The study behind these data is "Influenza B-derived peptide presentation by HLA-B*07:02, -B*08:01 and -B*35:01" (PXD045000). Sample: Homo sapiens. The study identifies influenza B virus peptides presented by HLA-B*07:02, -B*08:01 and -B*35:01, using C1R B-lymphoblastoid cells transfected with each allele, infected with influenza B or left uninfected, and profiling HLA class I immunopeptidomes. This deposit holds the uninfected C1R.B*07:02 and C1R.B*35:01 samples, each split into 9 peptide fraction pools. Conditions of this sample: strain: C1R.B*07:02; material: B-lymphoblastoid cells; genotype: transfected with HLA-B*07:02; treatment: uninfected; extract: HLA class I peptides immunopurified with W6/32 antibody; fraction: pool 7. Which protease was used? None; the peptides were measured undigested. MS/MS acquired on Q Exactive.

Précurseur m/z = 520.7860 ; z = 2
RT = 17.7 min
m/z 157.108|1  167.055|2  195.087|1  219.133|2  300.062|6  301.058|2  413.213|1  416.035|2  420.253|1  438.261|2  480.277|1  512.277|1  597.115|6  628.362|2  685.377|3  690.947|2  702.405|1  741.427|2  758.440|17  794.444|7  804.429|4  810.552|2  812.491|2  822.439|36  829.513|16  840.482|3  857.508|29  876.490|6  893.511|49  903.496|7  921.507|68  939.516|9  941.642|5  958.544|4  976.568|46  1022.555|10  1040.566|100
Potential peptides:
1. RPM(ox)KVGHVT: 99%
PTMs: oxidation on M3
Formula: C44H77N15O12S
Precursor error: -2.1 ppm
Share of listed intensity explained: 71%
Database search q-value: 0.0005
Protein: RNA-binding protein 39 (RBM39, Q14498)
Residues: 319-327
Species: Homo sapiens
Neutral mass: 1039.557 Da
Order not fixed by the main ion series: R1-K4
Interpreted peaks: 219.13 y2; 413.21 y4; 512.28 y5; 628.36 b5; 685.38 b6; 822.44 b7; 921.51 b8; 758.44 b7-CH4SO; 804.43 b7-H2O; 857.51 b8-CH4SO; 903.50 b8-H2O; 794.44 a7; 893.51 a8; 1040.57 p